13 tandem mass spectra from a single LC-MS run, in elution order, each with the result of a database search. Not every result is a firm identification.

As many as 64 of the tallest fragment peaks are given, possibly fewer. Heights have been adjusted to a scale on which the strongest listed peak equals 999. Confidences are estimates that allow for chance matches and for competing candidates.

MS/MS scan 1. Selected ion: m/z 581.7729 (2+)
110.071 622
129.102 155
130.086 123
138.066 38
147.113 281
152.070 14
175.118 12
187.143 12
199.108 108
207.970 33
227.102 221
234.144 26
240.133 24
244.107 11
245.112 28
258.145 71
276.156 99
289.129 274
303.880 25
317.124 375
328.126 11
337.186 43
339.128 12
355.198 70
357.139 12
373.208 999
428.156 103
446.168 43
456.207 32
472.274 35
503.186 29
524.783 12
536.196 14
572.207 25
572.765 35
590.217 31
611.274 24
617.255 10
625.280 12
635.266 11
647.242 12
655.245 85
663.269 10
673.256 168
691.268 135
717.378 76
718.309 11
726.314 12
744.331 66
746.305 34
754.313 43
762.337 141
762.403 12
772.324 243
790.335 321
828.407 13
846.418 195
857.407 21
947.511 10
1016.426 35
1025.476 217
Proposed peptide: unidentified

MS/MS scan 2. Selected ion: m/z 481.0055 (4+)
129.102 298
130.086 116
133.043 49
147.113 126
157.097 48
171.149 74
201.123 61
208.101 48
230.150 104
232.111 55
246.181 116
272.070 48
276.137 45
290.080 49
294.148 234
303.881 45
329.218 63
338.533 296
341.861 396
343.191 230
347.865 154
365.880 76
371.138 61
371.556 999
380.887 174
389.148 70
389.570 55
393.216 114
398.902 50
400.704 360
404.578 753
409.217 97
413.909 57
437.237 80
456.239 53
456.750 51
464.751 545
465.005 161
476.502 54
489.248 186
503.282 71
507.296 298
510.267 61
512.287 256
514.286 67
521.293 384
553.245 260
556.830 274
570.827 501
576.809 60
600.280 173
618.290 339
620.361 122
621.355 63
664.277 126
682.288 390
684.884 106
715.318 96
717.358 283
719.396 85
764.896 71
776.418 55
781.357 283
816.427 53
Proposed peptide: no peptide assigned

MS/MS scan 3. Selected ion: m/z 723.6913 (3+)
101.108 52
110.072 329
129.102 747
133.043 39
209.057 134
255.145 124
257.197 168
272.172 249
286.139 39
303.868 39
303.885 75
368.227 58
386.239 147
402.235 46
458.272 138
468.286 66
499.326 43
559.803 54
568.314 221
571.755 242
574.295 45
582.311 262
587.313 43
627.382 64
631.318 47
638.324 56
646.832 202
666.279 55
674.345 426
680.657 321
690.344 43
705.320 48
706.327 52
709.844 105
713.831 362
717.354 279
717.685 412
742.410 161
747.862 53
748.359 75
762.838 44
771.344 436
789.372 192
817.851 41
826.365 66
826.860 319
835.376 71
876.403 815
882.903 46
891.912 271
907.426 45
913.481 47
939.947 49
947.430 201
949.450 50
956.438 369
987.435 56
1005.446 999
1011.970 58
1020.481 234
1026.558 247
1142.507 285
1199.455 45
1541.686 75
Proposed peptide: KKEIQN[Deamidated]GNLHESDSESVPR as its M+1 isotope
Match probability: 0.90
Lower-ranked matches: none
Intensity explained: 89%
Bond coverage: 15 of 18
From protein: Kinectin (KTN1, Q86UP2)
Interpreted peaks: a_1 101.108, immonium H 110.072, b_2^2+ 129.102, y_2-NH3 255.145, b_2 257.197, y_2 272.172, b_3-H2O 368.227, b_3 386.239, y_4 458.272, b_4 499.326, y_10^2+ 571.755, b_10^2+ 582.311, y_5 587.313, b_5 627.382, b_11-NH3^2+ 638.324, b_11^2+ 646.832, y_6 674.345, y_18^3+ 680.657, b_12^2+ 690.344, y_13-NH3^2+ 705.320, y_13^2+ 713.831, parent-H2O^3+ 717.354, parent-NH3^3+ 717.685, b_6 742.410, b_13^2+ 747.862, b_13^2+ M+1 748.359, y_14-NH3^2+ 762.838, y_14^2+ 771.344, y_7 789.372, y_15-H2O^2+ 826.365, y_15-NH3^2+ 826.860, y_15^2+ 835.376, y_8 876.403, y_16-H2O^2+ 882.903, y_16^2+ 891.912, b_8 913.481, b_17-H2O^2+ 939.947, y_17-H2O^2+ 947.430, y_17^2+ 956.438, y_9-H2O 987.435, y_9 1005.446, y_18-NH3^2+ 1011.970, y_18^2+ 1020.481, b_9 1026.558, y_10 1142.507, y_14 1541.686

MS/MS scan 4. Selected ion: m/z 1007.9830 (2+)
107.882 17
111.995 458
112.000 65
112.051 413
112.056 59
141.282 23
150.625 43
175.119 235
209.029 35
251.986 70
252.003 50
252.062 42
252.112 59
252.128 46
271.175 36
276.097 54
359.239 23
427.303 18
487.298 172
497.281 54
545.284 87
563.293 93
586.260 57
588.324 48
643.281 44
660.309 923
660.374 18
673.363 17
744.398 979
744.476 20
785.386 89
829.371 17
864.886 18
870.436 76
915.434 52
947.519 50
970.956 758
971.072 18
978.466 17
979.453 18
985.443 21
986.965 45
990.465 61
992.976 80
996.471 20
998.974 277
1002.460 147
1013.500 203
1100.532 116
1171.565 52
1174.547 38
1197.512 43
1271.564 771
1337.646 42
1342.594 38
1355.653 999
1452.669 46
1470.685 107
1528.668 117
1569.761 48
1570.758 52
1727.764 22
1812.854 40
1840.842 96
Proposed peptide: GW[Dioxidation]LRDPSASPGDAGEQAIR
Match probability: 0.90
Lower-ranked matches: none
Mass error: +0.5 ppm
Intensity explained: 74%
Bond coverage: 12 of 18
From protein: Vinculin (VCL, P18206)
Interpreted peaks: y_1 175.119, y_2-NH3 271.175, b_2 276.097, y_3 359.239, y_4 487.298, b_4 545.284, b_5-NH3 643.281, b_5 660.309, y_6 673.363, y_7 744.398, y_17^2+ 870.436, b_8 915.434, y_18-NH3^2+ 970.956, b_9-NH3 985.443, y_10-NH3 996.471, parent-H2O^2+ 998.974, b_9 1002.460, y_10 1013.500, y_11 1100.532, y_12 1171.565, b_12 1271.564, y_14-H2O 1337.646, b_13 1342.594, y_14 1355.653, y_15-H2O 1452.669, y_15 1470.685, b_15 1528.668, b_17 1727.764, a_18 1812.854, b_18 1840.842

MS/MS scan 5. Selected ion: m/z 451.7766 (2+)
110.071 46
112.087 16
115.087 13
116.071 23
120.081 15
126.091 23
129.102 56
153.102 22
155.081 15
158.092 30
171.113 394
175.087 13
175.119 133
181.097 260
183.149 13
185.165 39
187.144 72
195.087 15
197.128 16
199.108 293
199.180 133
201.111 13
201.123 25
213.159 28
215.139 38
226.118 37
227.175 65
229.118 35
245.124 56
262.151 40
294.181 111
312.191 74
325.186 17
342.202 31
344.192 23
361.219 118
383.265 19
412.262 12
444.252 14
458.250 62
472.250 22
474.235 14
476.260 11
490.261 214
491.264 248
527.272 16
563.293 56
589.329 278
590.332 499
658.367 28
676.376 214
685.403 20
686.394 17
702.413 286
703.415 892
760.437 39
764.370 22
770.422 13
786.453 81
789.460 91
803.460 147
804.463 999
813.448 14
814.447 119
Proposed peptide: ILLSW[Oxidation]VR
Match probability: 0.40
Lower-ranked matches: none
Interpreted peaks: immonium R-NH3 112.087, y_1-NH3 158.092, y_1 175.119, a_2 199.180, b_2 227.175, y_3-H2O 458.250, y_3 476.260, y_4 563.293, y_5-H2O 658.367, y_5 676.376, y_6 789.460

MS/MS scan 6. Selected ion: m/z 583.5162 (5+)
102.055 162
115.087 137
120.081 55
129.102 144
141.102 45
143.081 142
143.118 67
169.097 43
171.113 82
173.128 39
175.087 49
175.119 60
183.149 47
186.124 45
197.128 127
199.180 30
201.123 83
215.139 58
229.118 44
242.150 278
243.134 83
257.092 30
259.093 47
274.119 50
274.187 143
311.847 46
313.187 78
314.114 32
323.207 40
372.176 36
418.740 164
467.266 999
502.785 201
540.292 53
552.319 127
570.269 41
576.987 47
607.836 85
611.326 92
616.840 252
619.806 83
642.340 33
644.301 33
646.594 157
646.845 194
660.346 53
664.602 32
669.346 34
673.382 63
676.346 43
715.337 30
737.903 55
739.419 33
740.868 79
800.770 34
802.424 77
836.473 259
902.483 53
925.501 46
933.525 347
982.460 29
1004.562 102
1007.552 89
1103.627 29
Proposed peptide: AAVAW[Oxidation]EAGKPLSIEEIEVAPPKAHEVR
Match probability: 0.70
Lower-ranked matches: none
Interpreted peaks: immonium E 102.055, a_2 115.087, internal-AP-CO 141.102, b_2 143.081, internal-AV-CO 143.118, internal-AP 169.097, internal-AV 171.113, internal-LS-CO 173.128, y_1 175.119, internal-GK 186.124, internal-LS 201.123, internal-IE-CO 215.139, internal-EV 229.118, b_3 242.150, internal-IE 243.134, internal-EE 259.093, internal-AW[Oxidation] 274.119, y_2 274.187, y_8^3+ 311.847, b_4 313.187, internal-PPK 323.207, internal-IEE 372.176, y_7^2+ 418.740, y_8^2+ 467.266, y_9^2+ 502.785, y_4 540.292, y_10^2+ 552.319, y_11-H2O^2+ 607.836, y_5 611.326, y_11^2+ 616.840, b_6 644.301, internal-PPKAHE 660.346, internal-PLSIEE 669.346, y_12^2+ 673.382, b_7 715.337, y_13^2+ 737.903, y_6 739.419, y_14^2+ 802.424, y_7 836.473, y_16^2+ 902.483, y_8 933.525, y_9 1004.562, y_18^2+ 1007.552, y_10 1103.627

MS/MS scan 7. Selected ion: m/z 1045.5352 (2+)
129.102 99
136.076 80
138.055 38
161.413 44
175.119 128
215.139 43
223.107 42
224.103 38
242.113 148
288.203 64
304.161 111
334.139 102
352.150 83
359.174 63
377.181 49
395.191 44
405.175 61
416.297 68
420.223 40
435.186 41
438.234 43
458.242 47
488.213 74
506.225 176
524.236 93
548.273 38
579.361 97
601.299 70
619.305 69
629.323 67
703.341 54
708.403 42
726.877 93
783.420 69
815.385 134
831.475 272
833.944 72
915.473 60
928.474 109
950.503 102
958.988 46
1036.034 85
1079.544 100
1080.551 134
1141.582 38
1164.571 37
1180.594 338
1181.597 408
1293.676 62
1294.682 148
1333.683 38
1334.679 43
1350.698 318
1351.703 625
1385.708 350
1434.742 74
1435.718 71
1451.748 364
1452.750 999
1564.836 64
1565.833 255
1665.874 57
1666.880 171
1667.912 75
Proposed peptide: ATSYTITGLTENQEYKIR as its M+2 isotope
Match probability: 0.99
Lower-ranked matches: none
Intensity explained: 67%
Bond coverage: 13 of 17
From protein: Titin (TTN, Q8WZ42)
Interpreted peaks: immonium Y 136.076, y_1 175.119, b_3-H2O 242.113, y_2 288.203, internal-TSY-H2O 334.139, internal-TSY 352.150, b_4-H2O 405.175, y_3 416.297, b_5-H2O 506.225, b_5 524.236, y_4 579.361, b_6-H2O 619.305, y_5 708.403, y_7 950.503, y_8 1079.544, y_8 M+1 1080.551, y_9 1180.594, y_9 M+1 1181.597, y_10 1293.676, y_10 M+1 1294.682, y_11-NH3 1333.683, y_11-NH3 M+1 1334.679, y_11 1350.698, y_11 M+1 1351.703, y_12 1451.748, y_12 M+1 1452.750, y_13 1564.836, y_13 M+1 1565.833, y_14 1665.874, y_14 M+1 1666.880

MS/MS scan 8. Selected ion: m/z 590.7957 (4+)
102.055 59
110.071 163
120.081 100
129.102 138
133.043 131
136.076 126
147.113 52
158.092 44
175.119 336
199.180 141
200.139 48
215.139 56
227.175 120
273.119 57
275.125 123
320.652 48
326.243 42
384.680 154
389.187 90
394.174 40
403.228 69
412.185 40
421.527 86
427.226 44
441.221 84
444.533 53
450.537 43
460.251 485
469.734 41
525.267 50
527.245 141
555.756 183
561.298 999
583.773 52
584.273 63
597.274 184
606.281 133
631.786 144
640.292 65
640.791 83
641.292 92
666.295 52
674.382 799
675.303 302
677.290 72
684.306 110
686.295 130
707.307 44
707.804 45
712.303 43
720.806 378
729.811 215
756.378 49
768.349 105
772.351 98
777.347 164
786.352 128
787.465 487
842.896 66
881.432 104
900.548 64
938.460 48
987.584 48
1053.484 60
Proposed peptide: HHHIDQLGDGTC[Carbamidomethyl]SLLITGLDR as its M+2 isotope
Match probability: 0.99
Lower-ranked matches: none
Intensity explained: 78%
Bond coverage: 18 of 20
From protein: Obscurin (OBSCN, Q5VST9)
Interpreted peaks: immonium H 110.071, immonium C(cam) 133.043, y_1-NH3 158.092, y_1 175.119, internal-LL-CO 199.180, internal-IT 215.139, internal-LL 227.175, y_2-NH3 273.119, b_2 275.125, b_5^2+ 320.652, b_6^2+ 384.680, b_3-H2O 394.174, y_3 403.228, b_3 412.185, b_7^2+ 441.221, y_4 460.251, b_8^2+ 469.734, b_4 525.267, b_9^2+ 527.245, b_10^2+ 555.756, y_5 561.298, b_11-H2O^2+ 597.274, b_11^2+ 606.281, b_5 640.292, b_5 M+1 641.292, y_6 674.382, b_12-H2O^2+ 677.290, b_12^2+ 686.295, b_13-H2O^2+ 720.806, b_13^2+ 729.811, b_6 768.349, b_14-H2O^2+ 777.347, b_14^2+ 786.352, y_7 787.465, b_15^2+ 842.896, b_7 881.432, y_8 900.548, b_8 938.460, y_9 987.584, b_9 1053.484

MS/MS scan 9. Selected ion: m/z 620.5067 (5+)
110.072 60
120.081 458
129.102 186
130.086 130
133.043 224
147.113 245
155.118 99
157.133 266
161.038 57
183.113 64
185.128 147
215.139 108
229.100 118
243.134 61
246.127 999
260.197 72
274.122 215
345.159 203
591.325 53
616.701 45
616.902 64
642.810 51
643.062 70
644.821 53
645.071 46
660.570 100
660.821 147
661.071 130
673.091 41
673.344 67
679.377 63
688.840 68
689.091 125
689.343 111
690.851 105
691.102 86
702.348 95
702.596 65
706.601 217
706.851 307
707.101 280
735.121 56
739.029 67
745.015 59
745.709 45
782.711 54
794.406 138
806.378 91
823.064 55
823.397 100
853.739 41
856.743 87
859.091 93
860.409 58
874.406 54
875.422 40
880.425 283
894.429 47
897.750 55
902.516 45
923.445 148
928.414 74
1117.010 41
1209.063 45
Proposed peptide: C[Carbamidomethyl]LALATHDNPLRREEM[Oxidation]HLEDSANFIK as its M+2 isotope
Match probability: 0.80
Lower-ranked matches: none
Interpreted peaks: immonium H 110.072, immonium F 120.081, y_1-H2O 129.102, y_1-NH3 130.086, a_1 133.043, y_1 147.113, internal-LA-CO 157.133, internal-LA 185.128, internal-LE-CO 215.139, internal-LE 243.134, a_2 246.127, y_2 260.197, b_2 274.122, b_3 345.159, parent-NH3^5+ 616.701, parent-NH3^5+ M+1 616.902, y_11^2+ 660.821, b_12-NH3^2+ 673.344, y_6 679.377, y_18^3+ 739.029, y_7 794.406, y_20^3+ 823.064, y_20^3+ M+1 823.397, y_21^3+ 856.743, y_22^3+ 880.425, y_8 923.445

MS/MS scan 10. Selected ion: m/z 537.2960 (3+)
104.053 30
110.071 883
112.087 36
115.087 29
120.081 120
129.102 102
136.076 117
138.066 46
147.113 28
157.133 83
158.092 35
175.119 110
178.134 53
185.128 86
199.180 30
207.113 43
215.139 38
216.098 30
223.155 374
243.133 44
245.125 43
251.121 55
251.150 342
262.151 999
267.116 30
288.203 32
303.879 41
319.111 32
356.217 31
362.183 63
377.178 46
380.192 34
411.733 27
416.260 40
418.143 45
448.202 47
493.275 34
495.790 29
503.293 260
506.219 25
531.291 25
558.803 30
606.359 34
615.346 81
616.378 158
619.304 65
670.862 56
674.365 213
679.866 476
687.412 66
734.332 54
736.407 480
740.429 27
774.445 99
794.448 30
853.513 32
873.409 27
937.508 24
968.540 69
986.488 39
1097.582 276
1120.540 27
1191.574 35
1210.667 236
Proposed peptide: HLELLLRDLEDSR as its M+1 isotope
Match probability: 0.99
Lower-ranked matches: none
Intensity explained: 65%
Bond coverage: 11 of 12
From protein: NLR family member X1 (NLRX1, Q86UT6)
Interpreted peaks: immonium H 110.071, immonium R-NH3 112.087, y_1-NH3 158.092, y_1 175.119, internal-LE-CO 215.139, a_2 223.155, internal-LE 243.133, y_2-NH3 245.125, b_2 251.150, y_2 262.151, internal-LEL 356.217, b_3-H2O 362.183, y_3 377.178, b_3 380.192, b_4 493.275, b_8^2+ 495.790, y_4 506.219, y_9^2+ 558.803, b_5 606.359, y_10^2+ 615.346, y_5 619.304, y_11-H2O^2+ 670.862, b_11^2+ 674.365, y_11^2+ 679.866, y_6 734.332, y_12^2+ 736.407, y_7-NH3 873.409, y_8-NH3 986.488

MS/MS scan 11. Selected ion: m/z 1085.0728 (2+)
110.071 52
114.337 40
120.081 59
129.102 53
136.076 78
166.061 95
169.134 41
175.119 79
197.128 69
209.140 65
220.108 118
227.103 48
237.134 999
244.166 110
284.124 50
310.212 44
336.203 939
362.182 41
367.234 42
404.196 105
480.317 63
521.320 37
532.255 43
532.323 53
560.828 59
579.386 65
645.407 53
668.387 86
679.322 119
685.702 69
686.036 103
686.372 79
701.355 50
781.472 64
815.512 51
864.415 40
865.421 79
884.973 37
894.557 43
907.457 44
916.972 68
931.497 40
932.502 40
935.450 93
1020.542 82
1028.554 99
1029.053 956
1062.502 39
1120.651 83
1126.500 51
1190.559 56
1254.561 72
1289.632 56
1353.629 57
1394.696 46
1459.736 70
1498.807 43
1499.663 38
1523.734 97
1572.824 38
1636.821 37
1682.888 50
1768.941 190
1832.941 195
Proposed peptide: VHVPVLGLVQNM[Oxidation]SVFQC[Carbamidomethyl]PK as its M+1 isotope
Match probability: 0.99
Lower-ranked matches: none
Intensity explained: 60%
Bond coverage: 12 of 18
From protein: Iron-sulfur cluster transfer protein NUBPL (NUBPL, Q8TB37)
Interpreted peaks: immonium H 110.071, immonium F 120.081, y_1-H2O 129.102, internal-VP-CO 169.134, internal-VP 197.128, a_2 209.140, b_2 237.134, y_2 244.166, internal-PVL 310.212, b_3 336.203, internal-PVLG 367.234, y_3 404.196, internal-PVLGL 480.317, y_4 532.255, b_5 532.323, internal-PVLGLV 579.386, b_6 645.407, y_5 679.322, b_8 815.512, y_7 865.421, y_16-CH4SO^2+ 884.973, y_16^2+ 916.972, y_9-CH4SO 1062.502, y_9 1126.500, y_10-CH4SO 1190.559, y_10 1254.561, y_11-CH4SO 1289.632, y_11 1353.629, y_13-CH4SO 1459.736, y_13 1523.734, y_14-CH4SO 1572.824, y_14 1636.821, y_16-CH4SO 1768.941, y_16 1832.941

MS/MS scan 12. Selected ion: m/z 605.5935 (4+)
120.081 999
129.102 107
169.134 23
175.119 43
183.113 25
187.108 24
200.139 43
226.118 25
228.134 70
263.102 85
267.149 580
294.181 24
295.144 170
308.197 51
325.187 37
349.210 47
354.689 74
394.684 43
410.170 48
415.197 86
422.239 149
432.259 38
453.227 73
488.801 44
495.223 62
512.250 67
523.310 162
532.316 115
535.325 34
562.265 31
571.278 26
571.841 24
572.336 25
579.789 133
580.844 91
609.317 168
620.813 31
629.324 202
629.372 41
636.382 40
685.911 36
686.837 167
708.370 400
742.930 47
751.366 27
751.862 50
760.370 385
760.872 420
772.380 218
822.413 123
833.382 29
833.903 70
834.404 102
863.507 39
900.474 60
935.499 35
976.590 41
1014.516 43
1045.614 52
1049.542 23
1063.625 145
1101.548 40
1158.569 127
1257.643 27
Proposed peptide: SKVAHILNISPPLNLNPVW[Dioxidation]FK
Match probability: 0.90
Lower-ranked matches: none
Mass error: +1.1 ppm
Intensity explained: 47%
Bond coverage: 12 of 20
From protein: Hydroxysteroid dehydrogenase-like protein 2 (HSDL2, Q6YN16)
Interpreted peaks: immonium F 120.081, y_1-H2O 129.102, y_2 294.181, internal-PPL 308.197, internal-PLN 325.187, y_5^2+ 354.689, internal-PVW[Dioxidation] 415.197, internal-PPLN 422.239, b_8^2+ 432.259, b_9^2+ 488.801, y_3-NH3 495.223, y_3 512.250, b_10-H2O^2+ 523.310, b_10^2+ 532.316, internal-PPLNL 535.325, internal-PVW[Dioxidation]F 562.265, b_11-H2O^2+ 571.841, b_11^2+ 580.844, b_12^2+ 629.372, b_6 636.382, b_13^2+ 685.911, y_5 708.370, b_14^2+ 742.930, y_6 822.413, b_8 863.507, y_7 935.499, b_9 976.590, b_10-H2O 1045.614, y_8 1049.542, b_10 1063.625

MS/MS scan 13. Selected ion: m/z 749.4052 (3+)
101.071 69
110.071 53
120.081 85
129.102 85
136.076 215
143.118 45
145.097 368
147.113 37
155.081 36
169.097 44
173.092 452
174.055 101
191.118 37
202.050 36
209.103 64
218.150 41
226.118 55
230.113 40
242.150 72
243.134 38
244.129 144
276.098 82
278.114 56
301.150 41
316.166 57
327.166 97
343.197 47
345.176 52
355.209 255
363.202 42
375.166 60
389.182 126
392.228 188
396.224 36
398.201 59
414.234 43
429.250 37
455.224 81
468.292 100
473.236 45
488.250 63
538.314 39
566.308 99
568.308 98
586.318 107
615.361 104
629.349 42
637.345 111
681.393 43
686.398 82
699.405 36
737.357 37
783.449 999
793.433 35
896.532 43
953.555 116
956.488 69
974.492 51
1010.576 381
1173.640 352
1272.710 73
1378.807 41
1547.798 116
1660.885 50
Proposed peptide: TAATAGIIGW[Dioxidation]VYGGIPAFIHAK
Match probability: 0.90
Lower-ranked matches: none
Mass error: +1.9 ppm
Intensity explained: 91%
Bond coverage: 18 of 21
From protein: Complex I assembly factor TIMMDC1, mitochondrial (TIMMDC1, Q9NPL8)
Interpreted peaks: immonium H 110.071, immonium F 120.081, y_1-H2O 129.102, immonium Y 136.076, a_2 145.097, y_1 147.113, b_2-H2O 155.081, internal-PA 169.097, b_2 173.092, internal-HA 209.103, y_2 218.150, b_3-H2O 226.118, internal-TAG 230.113, internal-AGI 242.150, b_3 244.129, internal-GW[Dioxidation] 276.098, internal-YGG 278.114, internal-ATAG 301.150, internal-PAF 316.166, b_4-H2O 327.166, internal-TAGI 343.197, b_4 345.176, y_3 355.209, internal-GW[Dioxidation]V 375.166, internal-IGW[Dioxidation] 389.182, y_7^2+ 392.228, b_5-H2O 398.201, internal-IPAF 429.250, b_6-H2O 455.224, y_4 468.292, b_6 473.236, internal-IGW[Dioxidation]V 488.250, internal-PAFIH 566.308, b_7-H2O 568.308, b_7 586.318, y_5 615.361, internal-PAFIHA 637.345, b_8-H2O 681.393, y_6 686.398, b_8 699.405, y_7 783.449, y_8 896.532, y_9 953.555, b_10-H2O 956.488, b_10 974.492, y_10 1010.576, y_11 1173.640, y_12 1272.710, y_14 1547.798, y_15 1660.885

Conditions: Derived from Homo sapiens. Sample details: material: right atrium biopsy; clinical group: mitral valve regurgitation; fraction: 7. Proteins were subjected to digestion with trypsin. Tandem mass spectra were obtained on Q Exactive by means of HCD fragmentation.